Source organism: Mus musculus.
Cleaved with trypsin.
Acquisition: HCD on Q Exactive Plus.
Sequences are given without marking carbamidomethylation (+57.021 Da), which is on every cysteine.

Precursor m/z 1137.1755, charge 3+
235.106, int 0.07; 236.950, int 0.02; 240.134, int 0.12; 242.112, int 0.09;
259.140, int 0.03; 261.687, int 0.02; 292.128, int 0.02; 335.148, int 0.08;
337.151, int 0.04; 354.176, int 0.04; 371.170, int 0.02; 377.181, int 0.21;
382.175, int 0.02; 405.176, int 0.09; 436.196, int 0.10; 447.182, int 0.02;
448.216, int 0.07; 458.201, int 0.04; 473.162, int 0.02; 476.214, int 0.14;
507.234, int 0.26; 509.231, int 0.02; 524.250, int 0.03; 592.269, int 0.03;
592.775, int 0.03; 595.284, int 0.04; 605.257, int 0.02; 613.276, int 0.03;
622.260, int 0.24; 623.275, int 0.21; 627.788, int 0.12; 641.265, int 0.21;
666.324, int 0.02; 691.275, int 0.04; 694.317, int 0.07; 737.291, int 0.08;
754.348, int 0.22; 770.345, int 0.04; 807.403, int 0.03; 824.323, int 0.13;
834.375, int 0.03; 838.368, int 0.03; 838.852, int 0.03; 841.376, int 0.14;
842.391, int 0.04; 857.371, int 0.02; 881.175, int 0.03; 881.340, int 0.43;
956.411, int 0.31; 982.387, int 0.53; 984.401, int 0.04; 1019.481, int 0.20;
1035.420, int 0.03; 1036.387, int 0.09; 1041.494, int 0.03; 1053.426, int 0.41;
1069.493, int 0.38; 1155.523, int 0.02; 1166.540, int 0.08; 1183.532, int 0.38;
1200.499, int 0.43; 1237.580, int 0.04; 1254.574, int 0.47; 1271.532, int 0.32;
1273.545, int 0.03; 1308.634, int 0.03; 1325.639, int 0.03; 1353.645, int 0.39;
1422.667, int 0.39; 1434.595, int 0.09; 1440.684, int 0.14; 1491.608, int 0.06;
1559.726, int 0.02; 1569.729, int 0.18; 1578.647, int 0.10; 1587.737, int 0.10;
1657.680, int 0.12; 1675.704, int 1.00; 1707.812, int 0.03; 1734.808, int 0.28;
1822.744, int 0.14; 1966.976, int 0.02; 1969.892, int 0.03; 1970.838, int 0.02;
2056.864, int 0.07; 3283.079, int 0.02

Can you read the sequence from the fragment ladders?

A neutral mass of 3408.505 Da follows from the precursor at m/z 1137.1755 with charge 3+.

y ions read from the C-terminal end; the starting point is water plus a proton (19.018):
y2 335.148: +316.130 = a gap that may be C(+57.02) + R (this step gives no order)
y3 436.196: +101.048 = T
y4 507.234: +71.038 = A
y5 622.260: +115.026 = D
y6 737.291: +115.031 = D
y7 824.323: +87.032 = S
y8 881.340: +57.017 = G
y9 982.387: +101.047 = T
y10 1053.426: +71.039 = A
y11 1200.499: +147.073 = F
y12 1271.532: +71.033 = A
y13 1434.595: +163.063 = Y
y14 1491.608: +57.013 = G
y15 1578.647: +87.039 = S
y16 1675.704: +97.057 = P
y(n) 2056.864: +381.160 = unidentified residues
From the last y ion to the whole peptide (MH+): 1352.65 = unidentified residues

With a proton (1.007) as the starting point, the b ladder from the N-terminus reads:
b(n) 447.182: +446.175 = unidentified residues
b(n) 641.265: +194.083 = a gap that may be G + H (this step gives no order)
b(n) 754.348: +113.083 = L/I
b(n) 841.376: +87.028 = S
b(n) 956.411: +115.035 = D
b(n) 1069.493: +113.082 = L/I
b(n) 1183.532: +114.039 = N
b(n) 1254.574: +71.042 = A
b(n) 1353.645: +99.071 = V
b(n) 1440.684: +87.039 = S
b(n) 1587.737: +147.053 = F
b(n) 1734.808: +147.071 = F

Putting the steps together: [446.175][194.083]LSDLNAVSFFPSGYAFATGSDDAT[316.130]. This is not a full sequence. L = Leu or Ile.

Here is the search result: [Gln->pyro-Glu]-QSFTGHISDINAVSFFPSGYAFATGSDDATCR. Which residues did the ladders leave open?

The gap of 446.175 is [Gln->pyro-Glu]-QSFT, calculated 446.180.
The gap of 194.083 is GH, calculated 194.080.
The gap of 316.130 is C[Carbamidomethyl]R, calculated 316.132.
The peptide's calculated mass is 3408.499 Da.

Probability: 0.99
Labelled peaks:
ion	m/z
int SF	235.106
int PSG	242.112
int GYA	292.128
y2	335.148
int FATG	377.181
int SFF	382.175
int PSGY	405.176
y3	436.196
b4	447.182
int PSGYA	476.214
y4	507.234
b11++	592.269
b11++ 13C	592.775
y5	622.260
b12++	627.788
b6	641.265
y6	737.291
b7	754.348
y7	824.323
b8	841.376
y8	881.340
b9	956.411
y9	982.387
y10-H2O	1035.420
y10-NH3	1036.387
a10	1041.494
y10	1053.426
b10	1069.493
b11	1183.532
y11	1200.499
b12	1254.574
y12	1271.532
a13	1325.639
b13	1353.645
b14-H2O	1422.667
y13	1434.595
b14	1440.684
y14	1491.608
b15-H2O	1569.729
y15	1578.647
b15	1587.737
y16-H2O	1657.680
y16	1675.704
b16	1734.808
y17	1822.744
y19	2056.864